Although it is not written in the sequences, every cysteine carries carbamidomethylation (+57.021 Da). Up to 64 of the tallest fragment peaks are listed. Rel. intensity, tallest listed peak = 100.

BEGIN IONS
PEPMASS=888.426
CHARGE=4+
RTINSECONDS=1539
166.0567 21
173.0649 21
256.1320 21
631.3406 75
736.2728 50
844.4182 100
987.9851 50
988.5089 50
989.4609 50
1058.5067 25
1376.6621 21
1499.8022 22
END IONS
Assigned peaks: 631.3406 y4 | 844.4182 y15²⁺ | 987.9851 y18²⁺ +TSV | 989.4609 b9-H2O
Candidate: TDENGYILTNPGTAETSVPGVFAAGDVQDHRYR, about even, 60%
Observed mass: 3549.675 Da

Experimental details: The sample: organism: Schwanniomyces etchellsii; strain: CECT 11406; material: yeast cells. The proteins underwent trypsin digestion. MS used: TripleTOF 6600+.